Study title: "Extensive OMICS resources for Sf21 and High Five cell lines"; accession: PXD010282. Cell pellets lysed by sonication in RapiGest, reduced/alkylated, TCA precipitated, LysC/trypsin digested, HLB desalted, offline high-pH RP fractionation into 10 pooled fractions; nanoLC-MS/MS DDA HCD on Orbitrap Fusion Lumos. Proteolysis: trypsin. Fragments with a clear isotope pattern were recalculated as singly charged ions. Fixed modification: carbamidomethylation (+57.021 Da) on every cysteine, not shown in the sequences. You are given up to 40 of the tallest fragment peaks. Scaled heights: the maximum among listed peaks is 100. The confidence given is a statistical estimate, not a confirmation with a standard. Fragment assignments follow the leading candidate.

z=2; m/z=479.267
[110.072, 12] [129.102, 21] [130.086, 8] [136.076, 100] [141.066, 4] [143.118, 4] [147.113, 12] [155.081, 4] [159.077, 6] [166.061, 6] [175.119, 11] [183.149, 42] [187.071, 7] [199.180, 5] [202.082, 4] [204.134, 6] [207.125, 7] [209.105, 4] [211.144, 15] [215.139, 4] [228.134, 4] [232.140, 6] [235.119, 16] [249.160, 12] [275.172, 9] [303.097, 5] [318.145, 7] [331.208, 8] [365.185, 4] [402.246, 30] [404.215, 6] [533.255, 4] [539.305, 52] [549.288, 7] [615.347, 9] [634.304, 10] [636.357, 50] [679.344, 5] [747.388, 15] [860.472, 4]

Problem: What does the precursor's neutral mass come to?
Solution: 956.519 Da, from (m/z − 1.00728) × 2.

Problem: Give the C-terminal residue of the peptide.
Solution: Lysine, K.

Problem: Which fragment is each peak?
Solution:
y(1): 147.11
y(2): 204.13
y(3): 275.17
y(4): 404.22
y(5): 533.26
y(6): 634.30
y(7): 747.39
y(8): 860.47
b(2): 211.14
y(1)-H2O: 129.10
y(1)-NH3: 130.09
a(2): 183.15

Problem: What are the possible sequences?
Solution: PIITEEAGK
Chance of being right: 99%
Other candidates: nothing close

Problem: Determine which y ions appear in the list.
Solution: y1, y2, y3, y4, y5, y6, y7 and y8.

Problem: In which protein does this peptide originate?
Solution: DNA replication licensing factor MCM6 (LOC118270792, A0A2H1VSP1, Spodoptera frugiperda), residues 583 to 591; number of other genes with the same peptide: 1.